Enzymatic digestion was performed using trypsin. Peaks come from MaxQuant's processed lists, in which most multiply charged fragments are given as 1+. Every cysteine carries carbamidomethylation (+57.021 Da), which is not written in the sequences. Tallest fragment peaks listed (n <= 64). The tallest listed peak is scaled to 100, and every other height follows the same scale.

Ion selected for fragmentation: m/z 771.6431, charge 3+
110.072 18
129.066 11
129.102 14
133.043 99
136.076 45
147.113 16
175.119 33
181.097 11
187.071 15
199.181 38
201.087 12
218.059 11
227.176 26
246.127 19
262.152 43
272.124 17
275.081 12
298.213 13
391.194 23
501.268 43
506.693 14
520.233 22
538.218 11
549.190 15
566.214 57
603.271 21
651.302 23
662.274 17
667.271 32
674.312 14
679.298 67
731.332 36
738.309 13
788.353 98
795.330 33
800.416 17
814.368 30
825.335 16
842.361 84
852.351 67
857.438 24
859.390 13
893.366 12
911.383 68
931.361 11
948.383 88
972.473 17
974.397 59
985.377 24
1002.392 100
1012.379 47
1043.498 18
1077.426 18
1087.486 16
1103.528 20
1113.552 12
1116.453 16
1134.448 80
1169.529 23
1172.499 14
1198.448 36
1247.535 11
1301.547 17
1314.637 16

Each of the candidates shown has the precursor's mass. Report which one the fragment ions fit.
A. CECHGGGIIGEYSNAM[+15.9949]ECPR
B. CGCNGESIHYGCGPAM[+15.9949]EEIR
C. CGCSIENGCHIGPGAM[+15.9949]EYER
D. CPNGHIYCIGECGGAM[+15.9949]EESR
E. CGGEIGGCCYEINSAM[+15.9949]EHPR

D: CPNGHIYCIGECGGAM[+15.9949]EESR.

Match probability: 0.99
Fragment ions: 175.119 = y1; 262.152 = y2; 391.194 = y3; 520.233 = y4; 667.271 = y5; 738.309 = y6; 795.330 = y7; 852.351 = y8; 1012.379 = y9; 506.693 = y9^2+; 1198.448 = y11; 566.214 = b5; 679.298 = b6; 842.361 = b7; 1002.392 = b8; 1172.499 = b10; 1301.547 = b11; 603.271 = y5-CH4SO; 674.312 = y6-CH4SO; 731.332 = y7-CH4SO; 788.353 = y8-CH4SO; 948.383 = y9-CH4SO; 1077.426 = y10-CH4SO; 1134.448 = y11-CH4SO; 1247.535 = y12-CH4SO; 549.190 = b5-NH3; 662.274 = b6-NH3; 825.335 = b7-NH3; 133.043 = a1; 538.218 = a5; 651.302 = a6; 814.368 = a7; 974.397 = a8; 129.066 = internal GA; 187.071 = internal GE; 218.059 = internal CG; 275.081 = internal CGG; 110.072 = immonium H; 136.076 = immonium Y